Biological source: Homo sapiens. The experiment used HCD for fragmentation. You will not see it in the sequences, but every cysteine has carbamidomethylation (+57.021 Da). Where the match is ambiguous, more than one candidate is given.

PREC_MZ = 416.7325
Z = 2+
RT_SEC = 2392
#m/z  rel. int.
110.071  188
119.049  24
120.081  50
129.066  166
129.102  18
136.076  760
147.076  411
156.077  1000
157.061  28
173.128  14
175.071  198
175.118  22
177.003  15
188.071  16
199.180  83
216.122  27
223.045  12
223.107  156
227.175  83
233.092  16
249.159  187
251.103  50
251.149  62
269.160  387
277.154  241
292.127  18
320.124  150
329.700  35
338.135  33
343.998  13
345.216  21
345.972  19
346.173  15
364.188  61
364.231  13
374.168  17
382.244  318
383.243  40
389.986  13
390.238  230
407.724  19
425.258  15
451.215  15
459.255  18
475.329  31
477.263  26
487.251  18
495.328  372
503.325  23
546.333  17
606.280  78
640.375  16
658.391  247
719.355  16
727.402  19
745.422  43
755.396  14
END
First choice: SSYLLIH
Match probability: 85%
Other possibilities: SSYLIIH (10%)
Mass alone cannot separate the I and L versions.
Mods: none | Chemical formula: C39H61N9O11 | Explained intensity: 88% | Cleavages seen: 6 of 6 | Measured neutral mass: 831.450 Da
Marked peaks, taking the likeliest candidate: 156.077 = y1, 269.160 = y2, 382.244 = y3, 495.328 = y4, 658.391 = y5, 329.700 = y5^2, 745.422 = y6, 175.071 = b2, 338.135 = b3, 451.215 = b4, 251.149 = y2-H2O, 364.231 = y3-H2O, 157.061 = b2-H2O, 320.124 = b3-H2O, 147.076 = a2, 407.724 = precursor-H2O^2, 199.180 = internal LL-CO, 223.107 = internal SY-CO, 227.175 = internal LL, 233.092 = internal SY-H2O, 249.159 = internal YL-CO, 251.103 = internal SY, 277.154 = internal YL, 346.173 = internal SYL-H2O, 364.188 = internal SYL, 390.238 = internal YLL, 503.325 = internal YLLI, 110.071 = immonium H, 136.076 = immonium Y